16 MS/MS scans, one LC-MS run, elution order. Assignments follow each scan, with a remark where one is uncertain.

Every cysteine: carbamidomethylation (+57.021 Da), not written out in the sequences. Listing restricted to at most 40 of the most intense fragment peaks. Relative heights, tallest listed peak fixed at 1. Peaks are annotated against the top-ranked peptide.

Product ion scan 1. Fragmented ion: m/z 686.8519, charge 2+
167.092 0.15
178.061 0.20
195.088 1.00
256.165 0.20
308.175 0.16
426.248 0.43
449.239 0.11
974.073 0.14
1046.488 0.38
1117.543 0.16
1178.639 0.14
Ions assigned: {"426.25": "y4", "1046.49": "y10", "1117.54": "y11 +A", "256.17": "b3 +AAI"}
Best candidate: AAIASGANQYPPGR
Chance of being right: 0.60

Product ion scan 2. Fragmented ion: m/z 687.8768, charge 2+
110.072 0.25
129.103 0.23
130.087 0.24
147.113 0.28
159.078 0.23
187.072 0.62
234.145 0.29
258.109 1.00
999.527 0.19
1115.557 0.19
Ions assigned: {"147.11": "y1 +K", "187.07": "b2 +DA", "258.11": "b3 +A", "1115.56": "b10", "129.10": "y1-H2O", "130.09": "y1-NH3", "159.08": "a2"}
Best candidate: DAAIAIREM[Oxidation]QIK
Chance of being right: 0.90
Modified residues: oxidation on M9
Bonds covered: 4 of 11
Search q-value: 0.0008

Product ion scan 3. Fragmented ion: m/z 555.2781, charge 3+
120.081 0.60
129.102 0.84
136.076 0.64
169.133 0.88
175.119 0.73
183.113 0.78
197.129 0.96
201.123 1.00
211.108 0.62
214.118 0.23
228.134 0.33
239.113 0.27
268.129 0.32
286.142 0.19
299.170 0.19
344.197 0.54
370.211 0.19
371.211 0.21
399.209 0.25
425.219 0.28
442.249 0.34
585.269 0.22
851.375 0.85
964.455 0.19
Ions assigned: {"175.12": "y1 +R", "399.21": "y3 +SH", "585.27": "y5 +AD", "851.38": "y7 +HE", "964.46": "y8 +I", "286.14": "b3 +EVG", "211.11": "b2-H2O", "268.13": "b3-H2O", "201.12": "a2", "169.13": "int(PV-CO)", "197.13": "int(PV)", "228.13": "int(VGA)", "344.20": "int(PVF)", "120.08": "immonium F"}
Best candidate: EVGAPVFIHEADSHR
Chance of being right: 0.90
Modified residues: none
Bonds covered: 6 of 14
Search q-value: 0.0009

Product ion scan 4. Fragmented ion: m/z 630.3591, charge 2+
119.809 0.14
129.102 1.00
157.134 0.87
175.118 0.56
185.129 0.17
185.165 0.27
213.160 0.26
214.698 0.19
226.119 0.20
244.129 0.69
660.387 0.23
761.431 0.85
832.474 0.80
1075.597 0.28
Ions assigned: {"175.12": "y1 +R", "660.39": "y6", "761.43": "y7 +T", "832.47": "y8 +A", "1075.60": "y10 +DK", "185.13": "b2 +AI", "157.13": "a2", "185.17": "int(VI-CO)", "213.16": "int(VI)", "244.13": "int(DK)"}
Best candidate: AIDKATMAAVIR
Chance of being right: 0.90
Modified residues: none
Bonds covered: 5 of 11
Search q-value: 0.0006

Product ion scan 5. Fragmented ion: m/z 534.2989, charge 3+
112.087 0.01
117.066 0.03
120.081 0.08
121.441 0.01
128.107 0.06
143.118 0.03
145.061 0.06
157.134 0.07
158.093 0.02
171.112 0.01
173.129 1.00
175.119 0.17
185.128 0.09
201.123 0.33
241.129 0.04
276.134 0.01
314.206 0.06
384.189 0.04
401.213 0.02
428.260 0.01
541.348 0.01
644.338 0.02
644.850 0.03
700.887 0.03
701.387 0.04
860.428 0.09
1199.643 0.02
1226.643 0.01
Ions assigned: {"175.12": "y1 +R", "401.21": "y3 +PE", "860.43": "y8", "644.34": "y12++", "700.89": "y13++ +L", "201.12": "b2 +SI", "314.21": "b3 +L", "158.09": "y1-NH3", "384.19": "y3-NH3", "173.13": "a2", "143.12": "int(AV-CO)", "157.13": "int(LA-CO)", "171.11": "int(AV)", "185.13": "int(LA)", "428.26": "int(AVTR)", "112.09": "immonium R-NH3", "120.08": "immonium F", "701.39": "y13++ iso1"}
Best candidate: SILAVTRPGFGTPER
Chance of being right: 0.90
Modified residues: none
Bonds covered: 5 of 14
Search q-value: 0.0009

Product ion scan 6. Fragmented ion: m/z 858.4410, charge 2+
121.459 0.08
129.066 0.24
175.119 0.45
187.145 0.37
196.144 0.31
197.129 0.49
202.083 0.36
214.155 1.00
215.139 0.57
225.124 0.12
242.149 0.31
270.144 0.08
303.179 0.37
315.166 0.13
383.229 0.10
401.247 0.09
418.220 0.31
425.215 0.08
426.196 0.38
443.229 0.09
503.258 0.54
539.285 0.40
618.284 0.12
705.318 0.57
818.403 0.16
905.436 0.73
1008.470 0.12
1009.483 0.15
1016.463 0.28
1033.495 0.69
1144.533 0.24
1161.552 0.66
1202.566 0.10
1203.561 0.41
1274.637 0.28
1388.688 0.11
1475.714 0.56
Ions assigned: {"175.12": "y1 +R", "418.22": "y3 +GW", "1008.47": "y9", "1202.57": "y11 +GH", "215.14": "b2 +TL", "401.25": "b4 +VS", "197.13": "b2-H2O", "383.23": "b4-H2O", "187.15": "a2"}
Best candidate: TLVSIGHTSSTVDGWR
Chance of being right: 0.90
Modified residues: none
Bonds covered: 6 of 15
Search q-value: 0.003
Likely also present: QISNLQQSISDAEQR/2 at m/z 858.93, with b2 242.15, y2 303.18, b4 443.23, y4 503.26, y5 618.28, y6 705.32, y7 818.40, y8 905.44, y9 1033.50, y10 1161.55, y11 1274.64, y13 1475.71

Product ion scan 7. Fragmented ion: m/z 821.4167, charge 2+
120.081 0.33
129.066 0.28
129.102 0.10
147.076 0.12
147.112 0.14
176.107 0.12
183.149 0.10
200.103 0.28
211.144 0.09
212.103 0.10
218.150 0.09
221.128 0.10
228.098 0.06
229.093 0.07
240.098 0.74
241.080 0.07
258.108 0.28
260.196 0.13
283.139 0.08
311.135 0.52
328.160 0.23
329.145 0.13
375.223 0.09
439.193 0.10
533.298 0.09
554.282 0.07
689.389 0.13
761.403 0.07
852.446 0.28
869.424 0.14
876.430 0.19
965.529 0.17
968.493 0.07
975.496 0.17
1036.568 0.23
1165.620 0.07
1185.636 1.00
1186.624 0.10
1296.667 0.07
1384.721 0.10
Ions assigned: {"147.11": "y1 +K", "260.20": "y2 +I", "375.22": "y3 +D", "689.39": "y6 +SNL", "852.45": "y7 +Y", "965.53": "y8 +L", "1036.57": "y9 +A", "1165.62": "y10 +E", "129.10": "y1-H2O", "221.13": "a2", "120.08": "immonium F"}
Best candidate: FTNNEALYSNLDIK
Chance of being right: 0.90
Modified residues: none
Bonds covered: 8 of 13
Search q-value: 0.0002

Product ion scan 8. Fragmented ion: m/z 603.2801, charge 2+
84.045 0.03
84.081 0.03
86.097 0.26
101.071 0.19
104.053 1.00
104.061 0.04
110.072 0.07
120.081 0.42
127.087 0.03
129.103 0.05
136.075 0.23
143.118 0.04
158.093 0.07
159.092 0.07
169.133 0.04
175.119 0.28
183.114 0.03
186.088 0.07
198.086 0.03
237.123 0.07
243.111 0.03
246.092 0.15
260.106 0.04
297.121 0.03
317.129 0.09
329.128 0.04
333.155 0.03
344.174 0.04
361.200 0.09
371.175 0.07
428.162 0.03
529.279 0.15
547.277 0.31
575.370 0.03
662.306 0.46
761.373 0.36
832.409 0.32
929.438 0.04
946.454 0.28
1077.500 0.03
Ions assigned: {"175.12": "y1 +R", "361.20": "y2 +W", "547.28": "y3 +W", "662.31": "y4 +D", "761.37": "y5 +V", "832.41": "y6 +A", "946.45": "y7 +N", "1077.50": "y8 +M", "260.11": "b3 +GAM", "158.09": "y1-NH3", "344.17": "y2-NH3", "428.16": "b5-NH3", "101.07": "a2", "186.09": "int(NA)", "246.09": "int(MN)", "317.13": "int(AMN)", "104.05": "immonium M", "159.09": "immonium W"}
Best candidate: GAMNAVDWWR
Chance of being right: 0.99
Modified residues: none
Bonds covered: 8 of 9
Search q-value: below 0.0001

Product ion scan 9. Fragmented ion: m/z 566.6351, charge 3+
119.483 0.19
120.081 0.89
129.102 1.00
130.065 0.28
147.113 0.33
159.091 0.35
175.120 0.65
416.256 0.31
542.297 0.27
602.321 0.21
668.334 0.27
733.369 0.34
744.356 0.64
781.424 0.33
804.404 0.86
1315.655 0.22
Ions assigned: {"175.12": "y1 +R", "416.26": "y4 +AAV", "602.32": "y6 +AD", "733.37": "y7 +M", "804.40": "y8 +A", "668.33": "b7", "781.42": "b8 +L"}
Best candidate: HSATATVLIAMADAAVR
Chance of being right: 0.90
Modified residues: none
Bonds covered: 7 of 16
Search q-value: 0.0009

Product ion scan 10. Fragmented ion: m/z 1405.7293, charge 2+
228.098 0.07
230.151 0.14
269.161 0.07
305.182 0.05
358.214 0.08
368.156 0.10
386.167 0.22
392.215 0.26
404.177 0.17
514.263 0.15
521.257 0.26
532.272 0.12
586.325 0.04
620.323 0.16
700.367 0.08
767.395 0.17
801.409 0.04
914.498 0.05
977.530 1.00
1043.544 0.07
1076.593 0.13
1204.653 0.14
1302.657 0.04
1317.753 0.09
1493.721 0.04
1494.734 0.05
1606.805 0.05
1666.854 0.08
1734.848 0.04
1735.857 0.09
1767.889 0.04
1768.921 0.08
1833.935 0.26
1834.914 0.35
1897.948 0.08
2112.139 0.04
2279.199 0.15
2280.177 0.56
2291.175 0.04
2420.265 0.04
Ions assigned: {"305.18": "y3 +GTK", "392.22": "y4 +S", "521.26": "y5 +E", "620.32": "y6 +V", "767.40": "y7 +F", "977.53": "y9 +PL", "1076.59": "y10 +V", "1204.65": "y11 +Q", "1317.75": "y12 +I", "1666.85": "y15 +GYE", "1767.89": "y16 +T", "2279.20": "y21", "404.18": "b5", "532.27": "b6 +K", "700.37": "b8 +PA", "801.41": "b9 +T", "914.50": "b10 +L", "1043.54": "b11 +E", "1493.72": "b15", "1606.81": "b16 +I", "1734.85": "b17 +Q", "1833.94": "b18 +V", "230.15": "y2-H2O", "228.10": "b3-H2O", "386.17": "b5-H2O", "514.26": "b6-H2O", "358.21": "int(PLF)", "586.33": "int(PLFVE)", "1494.73": "b15 iso1"}
Best candidate: SSAGTKPATLETGYEIQVPLFVESGTK
Chance of being right: 0.99
Modified residues: none
Bonds covered: 16 of 26
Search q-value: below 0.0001

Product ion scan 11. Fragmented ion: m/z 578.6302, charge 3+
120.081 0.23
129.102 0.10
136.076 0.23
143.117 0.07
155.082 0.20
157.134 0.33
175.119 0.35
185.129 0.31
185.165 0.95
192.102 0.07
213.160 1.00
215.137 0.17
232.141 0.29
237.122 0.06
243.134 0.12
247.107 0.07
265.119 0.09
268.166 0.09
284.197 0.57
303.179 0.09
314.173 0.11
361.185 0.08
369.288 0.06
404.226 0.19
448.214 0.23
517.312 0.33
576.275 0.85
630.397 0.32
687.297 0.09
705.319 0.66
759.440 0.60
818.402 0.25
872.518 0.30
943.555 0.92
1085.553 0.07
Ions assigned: {"175.12": "y1 +R", "232.14": "y2 +G", "361.19": "y3 +E", "448.21": "y4 +S", "576.28": "y6 +GA", "705.32": "y7 +E", "818.40": "y8 +I", "1085.55": "y11 +PGL", "265.12": "b2 +YT", "687.30": "y7-H2O", "247.11": "b2-H2O", "237.12": "a2", "268.17": "int(PGL)", "136.08": "immonium Y"}
Best candidate: YTVADVPGLIEGASEGR
Chance of being right: 0.99
Modified residues: none
Bonds covered: 9 of 16
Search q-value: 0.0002
Likely also present: VLAIEILTGAR/2 at m/z 578.36, with b2 213.16, b3 284.20, y3 303.18, y4 404.23, y5 517.31, y6 630.40, y7 759.44, y8 872.52, y9 943.56

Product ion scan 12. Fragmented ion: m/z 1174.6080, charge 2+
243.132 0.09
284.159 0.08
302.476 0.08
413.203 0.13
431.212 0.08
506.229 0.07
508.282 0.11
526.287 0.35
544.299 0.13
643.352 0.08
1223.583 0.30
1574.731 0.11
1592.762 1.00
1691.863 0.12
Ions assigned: {"1223.58": "y11", "1592.76": "y15", "243.13": "b2 +EI", "431.21": "b4 +ST", "544.30": "b5 +I", "1574.73": "y15-H2O", "413.20": "b4-H2O", "526.29": "b5-H2O"}
Best candidate: EISTIIVPNGTPGFTVEAPYDK
Chance of being right: 0.60

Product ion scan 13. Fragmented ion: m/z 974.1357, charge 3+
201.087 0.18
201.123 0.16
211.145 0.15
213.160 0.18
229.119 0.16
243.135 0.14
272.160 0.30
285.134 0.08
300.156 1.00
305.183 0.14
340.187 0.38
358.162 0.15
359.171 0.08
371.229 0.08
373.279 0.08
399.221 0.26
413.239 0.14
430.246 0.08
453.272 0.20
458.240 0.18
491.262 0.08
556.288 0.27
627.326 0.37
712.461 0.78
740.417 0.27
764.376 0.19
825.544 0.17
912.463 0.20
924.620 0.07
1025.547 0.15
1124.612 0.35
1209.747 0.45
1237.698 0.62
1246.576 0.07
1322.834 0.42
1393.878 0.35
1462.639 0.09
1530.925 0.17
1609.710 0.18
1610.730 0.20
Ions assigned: {"305.18": "y3 +SAK", "491.26": "y4 +W", "764.38": "y6 +IC", "1246.58": "y10", "1462.64": "y12 +TD", "1609.71": "y13 +F", "300.16": "b3 +VAE", "399.22": "b4 +V", "201.12": "y2-NH3", "272.16": "a3", "371.23": "a4", "359.17": "int(PGFG)", "413.24": "int(AEVL)", "458.24": "int(PGFGV)"}
Best candidate: VAEVLENPGFGVVFTDHMVDICWSAK
Chance of being right: 0.90
Modified residues: only the fixed ones
Bonds covered: 8 of 25
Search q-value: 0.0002

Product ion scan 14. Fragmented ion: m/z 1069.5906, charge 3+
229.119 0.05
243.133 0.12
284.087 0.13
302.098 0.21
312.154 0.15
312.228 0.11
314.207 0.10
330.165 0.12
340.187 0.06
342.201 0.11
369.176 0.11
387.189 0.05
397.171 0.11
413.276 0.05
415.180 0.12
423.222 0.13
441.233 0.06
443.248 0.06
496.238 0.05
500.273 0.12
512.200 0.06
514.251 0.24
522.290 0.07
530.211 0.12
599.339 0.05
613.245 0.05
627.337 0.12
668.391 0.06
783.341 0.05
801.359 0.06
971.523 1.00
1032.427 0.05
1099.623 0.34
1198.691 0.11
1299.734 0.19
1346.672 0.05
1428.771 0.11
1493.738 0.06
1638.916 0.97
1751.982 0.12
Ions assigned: {"971.52": "y10", "1099.62": "y11 +K", "1198.69": "y12 +V", "1299.73": "y13 +T", "1428.77": "y14 +E", "1638.92": "y16 +PL", "1751.98": "y17 +L", "342.20": "b3 +VIE", "514.25": "b5 +GD", "627.34": "b6 +L", "496.24": "b5-H2O", "314.21": "a3", "599.34": "a6", "229.12": "int(DL)", "243.13": "int(IE)", "284.09": "int(EGD-H2O)", "302.10": "int(EGD)", "312.15": "int(LDT-H2O)", "330.17": "int(LDT)", "340.19": "int(PLE)", "387.19": "int(LDTG)", "415.18": "int(IEGD)", "441.23": "int(PLET)", "443.25": "int(LIES)"}
Best candidate: VIEGDLDTGLIESLLPLETVKPSASQLAAAR
Chance of being right: 0.90
Modified residues: none
Bonds covered: 10 of 30
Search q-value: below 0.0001

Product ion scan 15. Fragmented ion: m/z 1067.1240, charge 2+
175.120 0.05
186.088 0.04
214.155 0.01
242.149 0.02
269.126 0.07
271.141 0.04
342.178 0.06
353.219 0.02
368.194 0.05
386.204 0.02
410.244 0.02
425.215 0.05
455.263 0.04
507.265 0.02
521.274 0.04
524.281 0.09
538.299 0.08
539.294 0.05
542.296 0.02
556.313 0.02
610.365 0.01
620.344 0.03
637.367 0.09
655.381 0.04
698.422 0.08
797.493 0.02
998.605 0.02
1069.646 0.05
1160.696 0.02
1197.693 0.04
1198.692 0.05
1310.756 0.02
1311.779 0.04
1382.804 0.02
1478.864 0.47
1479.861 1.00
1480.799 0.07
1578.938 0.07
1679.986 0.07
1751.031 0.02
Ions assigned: {"175.12": "y1 +R", "698.42": "y6", "797.49": "y7 +V", "1197.69": "y11", "1478.86": "y14 +PAI", "455.26": "b5", "556.31": "b6 +T", "655.38": "b7 +V", "538.30": "b6-H2O", "637.37": "b7-H2O", "271.14": "int(GVN)", "342.18": "int(GVNA)", "386.20": "int(VNAT)", "1198.69": "y11 iso1"}
Best candidate: IGVNATVPAIEASLVPELLAR
Chance of being right: 0.90
Modified residues: none
Bonds covered: 7 of 20
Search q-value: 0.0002

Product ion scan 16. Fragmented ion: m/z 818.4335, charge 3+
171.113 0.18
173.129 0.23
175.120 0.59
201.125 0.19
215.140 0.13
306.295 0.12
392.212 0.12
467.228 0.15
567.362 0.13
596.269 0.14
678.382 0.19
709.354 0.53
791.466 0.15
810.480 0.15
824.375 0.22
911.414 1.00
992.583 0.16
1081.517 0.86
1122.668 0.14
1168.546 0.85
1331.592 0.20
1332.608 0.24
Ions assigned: {"175.12": "y1 +R", "467.23": "y3 +YE", "596.27": "y4 +E", "709.35": "y5 +I", "824.38": "y6 +D", "911.41": "y7 +S", "1081.52": "y9 +GI", "1168.55": "y10 +S", "1331.59": "y11 +Y", "1122.67": "b10", "678.38": "b6-H2O", "791.47": "b7-H2O", "992.58": "b9-NH3", "215.14": "a2", "171.11": "int(GI)", "173.13": "int(LS-CO)", "201.13": "int(LS)"}
Best candidate: ELKPDLILSLYSGISDIEYER
Chance of being right: 0.90
Modified residues: none
Bonds covered: 9 of 20
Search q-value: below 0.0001

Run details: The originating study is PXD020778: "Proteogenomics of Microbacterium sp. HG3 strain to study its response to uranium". The sample originates from Microbacterium sp. The sample: strain: HG3. The enzyme used for digestion was trypsin. Mass spectrometer used: Q Exactive HF.